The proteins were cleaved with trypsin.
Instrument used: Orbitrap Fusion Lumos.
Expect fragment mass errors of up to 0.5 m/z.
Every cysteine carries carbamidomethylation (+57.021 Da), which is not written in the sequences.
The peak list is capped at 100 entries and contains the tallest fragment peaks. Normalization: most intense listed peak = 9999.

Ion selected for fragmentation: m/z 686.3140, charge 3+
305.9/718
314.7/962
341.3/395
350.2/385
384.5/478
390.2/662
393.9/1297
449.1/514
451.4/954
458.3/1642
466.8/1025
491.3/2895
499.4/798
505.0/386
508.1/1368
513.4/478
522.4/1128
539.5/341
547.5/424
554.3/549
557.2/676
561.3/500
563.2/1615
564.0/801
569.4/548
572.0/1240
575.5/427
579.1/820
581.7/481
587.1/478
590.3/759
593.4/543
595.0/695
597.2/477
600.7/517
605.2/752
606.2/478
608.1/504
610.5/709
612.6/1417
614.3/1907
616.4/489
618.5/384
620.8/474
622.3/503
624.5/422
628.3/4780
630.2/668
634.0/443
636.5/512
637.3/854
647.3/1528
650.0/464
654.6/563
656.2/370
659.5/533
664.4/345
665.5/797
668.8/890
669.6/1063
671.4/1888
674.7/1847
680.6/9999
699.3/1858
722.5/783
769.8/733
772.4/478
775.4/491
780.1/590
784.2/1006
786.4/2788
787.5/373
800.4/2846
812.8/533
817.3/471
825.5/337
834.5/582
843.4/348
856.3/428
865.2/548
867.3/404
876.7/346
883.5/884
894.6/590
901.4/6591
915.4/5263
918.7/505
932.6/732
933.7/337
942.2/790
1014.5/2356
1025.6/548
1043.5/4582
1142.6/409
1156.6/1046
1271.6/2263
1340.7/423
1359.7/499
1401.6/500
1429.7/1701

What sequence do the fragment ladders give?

Precursor: m/z 686.3140; charge: 3+; neutral mass: 2055.920 Da.

y ions, from the C-terminus, starting at water plus a proton (19.018):
y? 390.2: +371.2 = an open gap
y? 491.3: +101.1 = T
y? 628.3: +137.0 = H
y? 699.3: +71.0 = A
y? 786.4: +87.1 = S
y? 901.4: +115.0 = D
y? 1014.5: +113.1 = L/I
y? 1142.6: +128.1 = K/Q
Difference between MH+ and the last y ion: 914.3 = an open gap

b ladder from the N-terminus, baseline proton = 1.007:
b? 499.4: +498.4 = an open gap
b? 614.3: +114.9 = D
b? 671.4: +57.1 = G
b? 800.4: +129.0 = E
b? 915.4: +115.0 = D
b? 1043.5: +128.1 = K/Q
b? 1156.6: +113.1 = L/I
b? 1271.6: +115.0 = D
b? 1429.7: +158.1 = a gap consistent with A + S, or G + T

Combined: [gap 498.4]DGED(K/Q)LDSAHT[gap 371.2]. These steps give only the mass of each gap. L is written for L/I.

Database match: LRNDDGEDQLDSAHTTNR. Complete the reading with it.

LRND accounts for the 498.4 gap (calc. 498.255).
TNR accounts for the 371.2 gap (calc. 371.192).
Peptide mass: 2055.921 Da (calculated).

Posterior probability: 99%
Assigned peaks: 314.7 = y5++; 390.2 = y3; 393.9 = y7++; 451.4 = y8++; 458.3 = b8++; 491.3 = y4; 499.4 = b4; 508.1 = y9++; 522.4 = b9++; 572.0 = y10++; 579.1 = b10++; 614.3 = b5; 628.3 = y5; 636.5 = b11++; 671.4 = b6; 680.6 = precursor-H2O+++; 699.3 = y6; 722.5 = y13++; 784.2 = b14++; 786.4 = y7; 787.5 = y7 isotope; 800.4 = b7; 834.5 = b15++; 883.5 = y8-H2O; 894.6 = y16++; 901.4 = y8; 915.4 = b8; 1014.5 = y9; 1043.5 = b9; 1142.6 = y10; 1156.6 = b10; 1271.6 = b11; 1429.7 = b13